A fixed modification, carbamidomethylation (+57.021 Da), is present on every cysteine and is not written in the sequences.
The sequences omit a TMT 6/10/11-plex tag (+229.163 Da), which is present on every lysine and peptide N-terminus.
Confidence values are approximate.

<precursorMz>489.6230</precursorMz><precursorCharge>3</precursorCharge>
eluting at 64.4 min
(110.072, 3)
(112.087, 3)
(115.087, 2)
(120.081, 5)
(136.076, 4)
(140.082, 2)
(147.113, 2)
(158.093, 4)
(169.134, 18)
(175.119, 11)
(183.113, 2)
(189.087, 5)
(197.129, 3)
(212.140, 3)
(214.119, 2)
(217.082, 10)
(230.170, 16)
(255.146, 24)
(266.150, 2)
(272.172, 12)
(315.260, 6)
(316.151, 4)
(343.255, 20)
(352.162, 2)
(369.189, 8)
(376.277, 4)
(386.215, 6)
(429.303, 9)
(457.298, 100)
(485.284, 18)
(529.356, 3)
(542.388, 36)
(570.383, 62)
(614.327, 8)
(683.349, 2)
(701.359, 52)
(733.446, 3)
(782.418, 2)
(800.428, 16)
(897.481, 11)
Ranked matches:
1. LNIPVSEVNPR, near certain, 99%
Modified residues: only the fixed ones
Molecular formula: C62[13C]4H112N17[15N]O19
Mass error: +1.1 ppm
Intensity explained: 93%
Bonds covered: 10 of 10
Stretches of unproven order: none
Interpreted peaks: [(112.087, "immonium R-NH3"), (158.093, "y1-NH3"), (169.134, "PV-CO internal"), (175.119, "y1"), (189.087, "SE-CO internal"), (197.129, "PV internal"), (214.119, "VN internal"), (217.082, "SE internal"), (230.170, "whole tag"), (255.146, "y2-NH3"), (272.172, "y2"), (315.260, "a1"), (316.151, "VSE internal"), (343.255, "b1"), (369.189, "y3-NH3"), (386.215, "y3"), (429.303, "a2"), (457.298, "b2"), (485.284, "y4"), (542.388, "a3"), (570.383, "b3"), (614.327, "y5"), (683.349, "y6-H2O"), (701.359, "y6"), (782.418, "y7-H2O"), (800.428, "y7"), (897.481, "y8")]

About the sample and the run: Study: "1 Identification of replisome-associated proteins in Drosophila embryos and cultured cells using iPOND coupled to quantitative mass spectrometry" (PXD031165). The sample was sourced from Drosophila melanogaster. Recorded for this sample: extract: iPOND streptavidin pull-down of EdU-labelled nascent chromatin; multiplexed conditions: EdU pulse and thymidine chase replicates. The proteins had been digested by trypsin. Ion dissociation was performed by HCD.